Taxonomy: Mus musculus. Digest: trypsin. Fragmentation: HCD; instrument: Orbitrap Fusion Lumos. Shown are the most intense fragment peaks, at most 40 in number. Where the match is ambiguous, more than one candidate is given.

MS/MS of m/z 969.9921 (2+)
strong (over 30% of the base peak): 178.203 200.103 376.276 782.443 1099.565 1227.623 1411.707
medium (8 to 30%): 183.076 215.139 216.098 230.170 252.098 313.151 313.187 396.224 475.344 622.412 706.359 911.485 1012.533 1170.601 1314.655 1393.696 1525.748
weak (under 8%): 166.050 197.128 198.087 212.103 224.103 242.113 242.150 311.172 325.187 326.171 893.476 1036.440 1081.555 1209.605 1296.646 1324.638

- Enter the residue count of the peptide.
  16 residues long.

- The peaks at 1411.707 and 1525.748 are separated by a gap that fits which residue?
  Peak-to-peak difference 114.041; matches asparagine (N), residue mass 114.043.

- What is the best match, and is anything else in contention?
  #1 AQITNPSGASTEC(cam)FVK(tmt), probability 99%

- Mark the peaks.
  376.276	y1
475.344	y2
622.412	y3
782.443	y4
911.485	y5
1012.533	y6
1099.565	y7
1170.601	y8
1227.623	y9
1314.655	y10
1411.707	y11
706.359	y11(2+)
1525.748	y12
200.103	b2
313.187	b3
893.476	y5-H2O
1081.555	y7-H2O
1209.605	y9-H2O
1296.646	y10-H2O
1393.696	y11-H2O
183.076	b2-NH3
396.224	b4-H2O
197.128	int(IT-H2O)
198.087	int(TN-H2O)
212.103	int(NP)
215.139	int(IT)
216.098	int(TN)
224.103	int(PSG-H2O)
242.113	int(PSG)
242.150	int(QI)
313.151	int(TNP)
230.170	whole tag

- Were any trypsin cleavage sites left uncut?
  No missed sites.